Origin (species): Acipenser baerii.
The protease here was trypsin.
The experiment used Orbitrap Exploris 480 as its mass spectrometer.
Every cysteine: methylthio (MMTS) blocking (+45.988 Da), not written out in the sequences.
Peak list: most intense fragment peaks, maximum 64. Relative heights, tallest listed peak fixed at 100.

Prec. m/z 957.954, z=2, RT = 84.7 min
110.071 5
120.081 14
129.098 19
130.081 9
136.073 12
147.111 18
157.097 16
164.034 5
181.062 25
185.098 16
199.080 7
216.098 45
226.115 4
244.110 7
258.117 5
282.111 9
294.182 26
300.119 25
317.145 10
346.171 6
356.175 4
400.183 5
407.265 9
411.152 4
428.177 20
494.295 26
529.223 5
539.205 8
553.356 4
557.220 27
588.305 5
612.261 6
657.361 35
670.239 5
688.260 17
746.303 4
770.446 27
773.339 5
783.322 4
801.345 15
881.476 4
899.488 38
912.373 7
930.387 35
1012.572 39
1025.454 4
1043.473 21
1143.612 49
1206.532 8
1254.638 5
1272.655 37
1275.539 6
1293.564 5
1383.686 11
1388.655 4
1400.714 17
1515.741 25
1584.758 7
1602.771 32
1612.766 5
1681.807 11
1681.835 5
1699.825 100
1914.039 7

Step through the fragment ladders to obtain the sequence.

The precursor at m/z 957.954, charge 2+, has a neutral mass of 1913.893 Da.

y series from the C-terminal end, starting value H2O + H+ (19.018):
y1 147.111: +128.093 = K
y2 294.182: +147.071 = F
y3 407.265: +113.083 = L/I
y4 494.295: +87.030 = S
y5 657.361: +163.066 = Y
y6 770.446: +113.085 = L/I
y7 899.488: +129.042 = E
y8 1012.572: +113.084 = L/I
y9 1143.612: +131.040 = M
y10 1272.655: +129.043 = E
y11 1400.714: +128.059 = Q
y12 1515.741: +115.027 = D
y13 1602.771: +87.030 = S
y14 1699.825: +97.054 = P
How far from the last y ion to MH+? 215.08 = possibly N + T, or Q + S

Starting from a proton (1.007), the b series reads from the N-terminus:
b2 216.098: +215.091 = possibly N + T, or Q + S
b4 400.183: +184.085 = possibly P + S

Sequence with mass gaps: [gap 215.091]PSDQEMLELYSLFK. Leu and Ile weigh the same, so both are written L.

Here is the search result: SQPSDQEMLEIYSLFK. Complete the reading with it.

SQ accounts for the 215.091 gap (calc. 215.091).
Total: 1913.908 Da calculated, 1913.893 Da from the precursor.

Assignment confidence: high, 90%
Peak assignments:
  147.111 y1
  294.182 y2
  407.265 y3
  494.295 y4
  657.361 y5
  770.446 y6
  899.488 y7
  1012.572 y8
  1143.612 y9
  1272.655 y10
  1400.714 y11
  1515.741 y12
  1602.771 y13
  1699.825 y14
  216.098 b2
  400.183 b4
  881.476 y7-H2O
  1254.638 y10-H2O
  1383.686 y11-NH3
  1584.758 y13-H2O
  1681.807 y14-H2O
  282.111 int. PSD-H2O
  300.119 int. PSD
  428.177 int. QPSD
  557.220 int. PSDQE
  688.260 int. PSDQEM
  120.081 F immonium
  136.073 Y immonium